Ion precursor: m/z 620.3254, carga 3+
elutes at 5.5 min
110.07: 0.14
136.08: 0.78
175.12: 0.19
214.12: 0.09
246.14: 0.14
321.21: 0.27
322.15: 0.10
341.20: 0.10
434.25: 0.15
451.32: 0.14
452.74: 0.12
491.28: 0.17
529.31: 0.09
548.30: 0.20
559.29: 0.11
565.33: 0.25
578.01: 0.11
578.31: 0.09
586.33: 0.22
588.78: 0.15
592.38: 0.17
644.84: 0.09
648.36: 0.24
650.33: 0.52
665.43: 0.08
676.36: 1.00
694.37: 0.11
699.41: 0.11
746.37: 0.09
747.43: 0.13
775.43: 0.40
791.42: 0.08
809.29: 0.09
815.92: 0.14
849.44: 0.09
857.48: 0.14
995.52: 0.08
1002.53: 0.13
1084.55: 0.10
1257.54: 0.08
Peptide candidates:
1. [TMTpro]-EGGQVYGTLGGM[Oxidation]LTR (confidence 0.99)
Mods: a TMTpro tag on the N-terminus and oxidation on M12
Elemental formula: C73[13C]7H132N20[15N]2O26S
Calculated monoisotopic mass: 1857.9579 Da
Precursor mass error: -1.9 ppm
Matched intensity: 60%
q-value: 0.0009
Taxon: Homo sapiens
Neutral mass: 1857.954 Da
Order not shown by the fragments: Y6-G7, T8-L9, G10-T14
Fragment ions:
175.12 → y1
650.33 → y6
1084.55 → y10
434.25 → b1
491.28 → b2
548.30 → b3
676.36 → b4
775.43 → b5
995.52 → b7
529.31 → y5-CH4SO
586.33 → y6-CH4SO
699.41 → y7-CH4SO
857.48 → y9-CH4SO
648.36 → a4
747.43 → a5
136.08 → imm. Y

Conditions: Sample from Homo sapiens. Peptides were produced with trypsin as the protease. Fragmentation: HCD; instrument: Orbitrap Astral.